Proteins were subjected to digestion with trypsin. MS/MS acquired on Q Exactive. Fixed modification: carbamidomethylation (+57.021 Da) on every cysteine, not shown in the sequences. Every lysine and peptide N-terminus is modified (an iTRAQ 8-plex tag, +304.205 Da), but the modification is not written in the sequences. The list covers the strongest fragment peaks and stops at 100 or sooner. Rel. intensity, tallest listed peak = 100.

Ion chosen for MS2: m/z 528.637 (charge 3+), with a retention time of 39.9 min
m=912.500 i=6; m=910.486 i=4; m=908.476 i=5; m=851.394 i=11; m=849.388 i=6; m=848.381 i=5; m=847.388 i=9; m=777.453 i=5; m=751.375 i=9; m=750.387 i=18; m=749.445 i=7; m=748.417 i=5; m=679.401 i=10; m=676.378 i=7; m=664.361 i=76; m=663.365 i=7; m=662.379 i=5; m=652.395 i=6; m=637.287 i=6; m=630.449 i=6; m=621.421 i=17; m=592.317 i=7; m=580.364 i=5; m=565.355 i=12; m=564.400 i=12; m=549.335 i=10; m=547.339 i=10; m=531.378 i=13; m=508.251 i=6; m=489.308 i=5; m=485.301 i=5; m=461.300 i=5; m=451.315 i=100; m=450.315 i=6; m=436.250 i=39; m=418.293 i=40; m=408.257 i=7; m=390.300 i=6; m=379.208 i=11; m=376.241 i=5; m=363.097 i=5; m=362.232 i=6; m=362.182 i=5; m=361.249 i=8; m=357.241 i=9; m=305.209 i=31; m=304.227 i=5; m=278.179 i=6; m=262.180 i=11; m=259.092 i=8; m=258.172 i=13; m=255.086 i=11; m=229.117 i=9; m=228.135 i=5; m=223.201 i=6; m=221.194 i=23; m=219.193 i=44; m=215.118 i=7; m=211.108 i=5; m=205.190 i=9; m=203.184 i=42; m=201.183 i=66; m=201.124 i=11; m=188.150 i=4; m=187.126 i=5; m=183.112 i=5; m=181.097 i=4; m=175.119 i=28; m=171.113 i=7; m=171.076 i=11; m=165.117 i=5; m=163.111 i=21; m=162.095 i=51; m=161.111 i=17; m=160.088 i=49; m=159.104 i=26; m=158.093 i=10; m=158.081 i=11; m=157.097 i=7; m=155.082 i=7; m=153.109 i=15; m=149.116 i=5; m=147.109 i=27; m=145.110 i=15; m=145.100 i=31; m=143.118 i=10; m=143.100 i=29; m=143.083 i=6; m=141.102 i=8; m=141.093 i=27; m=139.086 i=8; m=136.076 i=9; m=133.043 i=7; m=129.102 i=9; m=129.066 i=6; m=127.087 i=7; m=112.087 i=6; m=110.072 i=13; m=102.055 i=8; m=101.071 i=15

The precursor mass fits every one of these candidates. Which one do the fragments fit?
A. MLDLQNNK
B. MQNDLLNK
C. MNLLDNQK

A fits best. Matched b and y ions: 7 for A, 3 for B and 2 for C.

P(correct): 99%
Peaks accounted for: y1 at 451.315; y2 at 565.355; y3 at 679.401; b1 at 436.250; b2 at 549.335; b3 at 664.361; b4 at 777.453; y3-NH3 at 662.379; a1 at 408.257; a4 at 749.445; imm Q at 101.071; tag ion at 305.209